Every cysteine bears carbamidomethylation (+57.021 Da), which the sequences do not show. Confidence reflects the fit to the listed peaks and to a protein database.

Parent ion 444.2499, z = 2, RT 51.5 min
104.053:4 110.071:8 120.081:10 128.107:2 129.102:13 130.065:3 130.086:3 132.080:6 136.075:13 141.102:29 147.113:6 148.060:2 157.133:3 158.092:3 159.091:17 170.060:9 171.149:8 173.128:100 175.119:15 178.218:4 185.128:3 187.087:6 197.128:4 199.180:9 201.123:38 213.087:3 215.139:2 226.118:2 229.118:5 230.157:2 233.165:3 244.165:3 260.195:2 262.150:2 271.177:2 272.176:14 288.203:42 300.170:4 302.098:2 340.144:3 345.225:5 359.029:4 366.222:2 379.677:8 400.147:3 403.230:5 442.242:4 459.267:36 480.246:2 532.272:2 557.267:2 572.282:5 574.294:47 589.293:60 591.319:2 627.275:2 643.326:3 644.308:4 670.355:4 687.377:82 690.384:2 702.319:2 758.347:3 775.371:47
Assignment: SLLDNGLR (confidence 99%)
Molecular formula: C37H66N12O13
Mass error: -2.2 ppm
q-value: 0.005
Protein's organism: Homo sapiens
Precursor neutral mass: 886.485 Da
Order not fixed by the main ion series: S1-L2
Assignments: 175.119: y1, 288.203: y2, 345.225: y3, 459.267: y4, 574.294: y5, 687.377: y6, 201.123: b2, 158.092: y1-NH3, 271.177: y2-NH3, 442.242: y4-NH3, 557.267: y5-NH3, 670.355: y6-NH3, 173.128: a2, 229.118: internal LD

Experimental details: In terms of species, the sample is from Homo sapiens. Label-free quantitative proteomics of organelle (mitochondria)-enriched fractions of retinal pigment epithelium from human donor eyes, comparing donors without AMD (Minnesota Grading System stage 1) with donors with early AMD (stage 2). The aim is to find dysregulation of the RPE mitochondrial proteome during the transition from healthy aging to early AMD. Recorded for this sample: material: retinal pigment epithelium, organelle-enriched fraction; clinical group: early AMD (Minnesota Grading System stage 2). Proteins were subjected to digestion with trypsin. MS instrument: Orbitrap Fusion Lumos.